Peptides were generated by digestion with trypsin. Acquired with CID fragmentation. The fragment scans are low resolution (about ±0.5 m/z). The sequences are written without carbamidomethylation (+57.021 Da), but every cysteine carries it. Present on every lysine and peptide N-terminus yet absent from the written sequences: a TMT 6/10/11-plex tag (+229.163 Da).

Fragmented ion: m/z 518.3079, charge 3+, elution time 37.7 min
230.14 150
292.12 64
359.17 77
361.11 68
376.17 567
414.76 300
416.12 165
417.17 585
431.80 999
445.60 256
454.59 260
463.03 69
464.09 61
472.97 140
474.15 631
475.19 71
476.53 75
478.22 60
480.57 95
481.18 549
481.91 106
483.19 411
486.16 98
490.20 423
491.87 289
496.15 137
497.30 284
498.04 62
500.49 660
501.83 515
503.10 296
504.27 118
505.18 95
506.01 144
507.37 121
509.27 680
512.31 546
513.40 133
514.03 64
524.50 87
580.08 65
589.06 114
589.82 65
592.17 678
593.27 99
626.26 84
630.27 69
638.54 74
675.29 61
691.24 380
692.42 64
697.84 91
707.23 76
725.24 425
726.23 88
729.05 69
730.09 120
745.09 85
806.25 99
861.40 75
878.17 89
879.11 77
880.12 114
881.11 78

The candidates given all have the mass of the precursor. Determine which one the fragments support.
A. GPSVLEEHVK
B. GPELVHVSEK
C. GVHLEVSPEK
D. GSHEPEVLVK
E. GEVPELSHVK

B. Matching the b and y ions to the spectrum gives 4 for A, 13 for B, 5 for C, 4 for D and 4 for E.

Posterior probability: 99%
Peaks accounted for: y1+ +K at 376.17, y3+ +SE at 592.17, y4+ +V at 691.24, y5++ +H at 414.76, b4+ at 626.26, b5+ +V at 725.24, b6++ +H at 431.80, b7++ +V at 481.18, b9++ +SE at 589.06, y1-NH3+ at 359.17, b5-H2O+ at 707.23, parent-H2O+++ at 512.31, y3+ 13C at 593.27, y4+ 13C at 692.42, b5+ 13C at 726.23